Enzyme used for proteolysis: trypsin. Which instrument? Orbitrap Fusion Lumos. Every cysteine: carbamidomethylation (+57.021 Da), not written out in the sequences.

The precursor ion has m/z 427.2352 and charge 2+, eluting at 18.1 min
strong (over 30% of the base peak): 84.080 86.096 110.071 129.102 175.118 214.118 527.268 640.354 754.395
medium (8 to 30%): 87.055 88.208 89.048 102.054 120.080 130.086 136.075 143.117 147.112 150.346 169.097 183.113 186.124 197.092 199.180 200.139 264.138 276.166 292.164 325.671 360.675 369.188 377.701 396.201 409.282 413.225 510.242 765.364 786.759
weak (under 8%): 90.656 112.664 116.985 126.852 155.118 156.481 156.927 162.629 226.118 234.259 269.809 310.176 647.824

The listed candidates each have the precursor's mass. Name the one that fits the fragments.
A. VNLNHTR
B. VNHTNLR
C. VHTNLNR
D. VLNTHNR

A
Matches (b and y ions) = 9 for A, 5 for B, 3 for C and 5 for D.

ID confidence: confident
Peak annotations: 86.096 (L/I immonium) | 87.055 (N immonium) | 110.071 (H immonium) | 175.118 (y1) | 186.124 (a2) | 197.092 (b2-NH3) | 214.118 (b2) | 264.138 (y4++) | 276.166 (y2) | 310.176 (b3-NH3) | 369.188 (y6-NH3++) | 377.701 (y6++) | 396.201 (y3-NH3) | 413.225 (y3) | 510.242 (y4-NH3) | 527.268 (y4) | 640.354 (y5) | 754.395 (y6)